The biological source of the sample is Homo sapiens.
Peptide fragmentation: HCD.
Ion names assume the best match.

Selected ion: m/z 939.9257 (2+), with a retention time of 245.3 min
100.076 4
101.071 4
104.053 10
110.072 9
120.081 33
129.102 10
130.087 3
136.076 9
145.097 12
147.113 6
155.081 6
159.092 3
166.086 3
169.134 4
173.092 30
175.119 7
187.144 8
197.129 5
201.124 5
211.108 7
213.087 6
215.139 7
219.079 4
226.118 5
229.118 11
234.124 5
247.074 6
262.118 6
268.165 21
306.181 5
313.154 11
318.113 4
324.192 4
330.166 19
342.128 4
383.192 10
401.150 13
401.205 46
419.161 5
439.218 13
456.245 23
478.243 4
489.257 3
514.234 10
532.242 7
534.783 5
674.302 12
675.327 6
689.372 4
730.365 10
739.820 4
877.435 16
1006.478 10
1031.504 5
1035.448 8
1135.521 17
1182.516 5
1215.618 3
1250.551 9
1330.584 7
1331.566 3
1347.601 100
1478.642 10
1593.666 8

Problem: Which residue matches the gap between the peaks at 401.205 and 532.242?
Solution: Observed difference: 131.037. Matching residue: methionine (M). Residue mass: 131.040.

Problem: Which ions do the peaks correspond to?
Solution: y1 (166.086), y2 (313.154), y5 (730.365), y6 (877.435), y7 (1006.478), y8 (1135.521), y9 (1250.551), y10 (1347.601), y10²⁺ (674.302), y11 (1478.642), y11²⁺ (739.820), y12 (1593.666), b2 (173.092), b4 (401.205), b5 (532.242), y10-NH3 (1330.584), b2-H2O (155.081), b3-H2O (268.165), b4-H2O (383.192), b5-H2O (514.234), a2 (145.097), TL-CO internal (187.144), TL-H2O internal (197.129), LD-CO internal (201.124), PD internal (213.087), TL internal (215.139), DM-CO internal (219.079), LD internal (229.118), FN-CO internal (234.124), DM internal (247.074), FN internal (262.118), TLD internal (330.166), PDE internal (342.128), imm(M) (104.053), imm(F) (120.081)

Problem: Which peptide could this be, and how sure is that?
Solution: ATLDMPDEEFRFNFF (prob. 0.99)

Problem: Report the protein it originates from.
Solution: UPF0488 protein C8orf33 (C8orf33, Q9H7E9), residues 215 to 229.

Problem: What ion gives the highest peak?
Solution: Peak at m/z 1347.601, assigned y10: the last 10 residues (PDEEFRFNFF), charge 1+.